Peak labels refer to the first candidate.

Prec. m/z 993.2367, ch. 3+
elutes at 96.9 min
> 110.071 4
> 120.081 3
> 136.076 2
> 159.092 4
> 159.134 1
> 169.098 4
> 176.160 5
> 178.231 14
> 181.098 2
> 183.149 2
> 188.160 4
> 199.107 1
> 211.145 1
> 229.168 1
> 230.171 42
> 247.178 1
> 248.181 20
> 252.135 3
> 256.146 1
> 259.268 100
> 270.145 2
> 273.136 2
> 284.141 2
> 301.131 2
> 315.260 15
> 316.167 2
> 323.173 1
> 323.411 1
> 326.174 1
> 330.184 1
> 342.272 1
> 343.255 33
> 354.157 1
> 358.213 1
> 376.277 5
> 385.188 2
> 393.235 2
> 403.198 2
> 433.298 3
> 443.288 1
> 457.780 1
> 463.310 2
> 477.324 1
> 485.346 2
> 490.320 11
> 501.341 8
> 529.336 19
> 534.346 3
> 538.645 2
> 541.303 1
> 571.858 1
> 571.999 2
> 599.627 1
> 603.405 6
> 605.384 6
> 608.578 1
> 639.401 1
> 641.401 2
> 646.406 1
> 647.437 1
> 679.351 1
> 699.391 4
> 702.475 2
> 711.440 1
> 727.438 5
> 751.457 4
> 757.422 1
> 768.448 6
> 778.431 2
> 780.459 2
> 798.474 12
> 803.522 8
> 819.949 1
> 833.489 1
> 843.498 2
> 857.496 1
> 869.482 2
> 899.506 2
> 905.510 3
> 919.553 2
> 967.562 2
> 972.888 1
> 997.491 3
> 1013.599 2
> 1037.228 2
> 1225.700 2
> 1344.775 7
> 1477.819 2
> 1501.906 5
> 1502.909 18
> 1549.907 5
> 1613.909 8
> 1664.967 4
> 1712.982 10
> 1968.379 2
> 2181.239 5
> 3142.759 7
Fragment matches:
whole tag	230.17
b1	343.26
b2	529.34
a1	315.26
b5	798.47
y3	490.32
y6	803.52
a2	501.34
y4	603.41
y10	1501.91
b4	727.44
y1	376.28
y11	1664.97
int(PK(+229.16)ED)	699.39
y10^2+	751.46
immonium W	159.09
int(PTA-H2O)	252.14
y2	433.30
immonium F	120.08
immonium Y	136.08
int(WPT)	385.19
y5	702.48
int(PAF)	316.17
int(PK(+229.16)EDTV)	899.51
int(PTA)	270.15
int(PAFS)	403.20
b5-H2O	780.46
int(PAFSLY)	679.35
Peptide matches:
  (+229.16)-LWPTAPAFSLYPK(+229.16)EDTVIGGK(+229.16) (confidence 99%)
Mods: a TMT 6/10/11-plex tag on the N-terminus, a TMT 6/10/11-plex tag on K13 and a TMT 6/10/11-plex tag on K21
Molecular formula: C133[13C]12H224N27[15N]3O36
Matched intensity: 41%
Backbone bonds with an ion: 12 of 20
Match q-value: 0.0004
From protein: Bifunctional cytochrome P450/NADPH--P450 reductase 1 (cypD, O08394)
Residues: 327-347
Taxon: Bacillus subtilis
Measured neutral mass: 2976.688 Da
Order taken from the database: P3-T4, P6-L10, P12-D15

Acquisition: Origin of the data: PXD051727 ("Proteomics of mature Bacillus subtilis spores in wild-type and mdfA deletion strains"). The sample was taken from Bacillus subtilis PY79. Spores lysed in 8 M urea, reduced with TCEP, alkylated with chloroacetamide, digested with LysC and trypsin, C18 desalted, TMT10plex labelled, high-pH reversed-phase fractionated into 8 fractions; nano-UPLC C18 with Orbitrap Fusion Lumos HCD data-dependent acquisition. The sample: strain: PY79; material: mature spores; extract: high pH reversed-phase peptide fraction; fraction: 8. Protein digestion was performed with trypsin.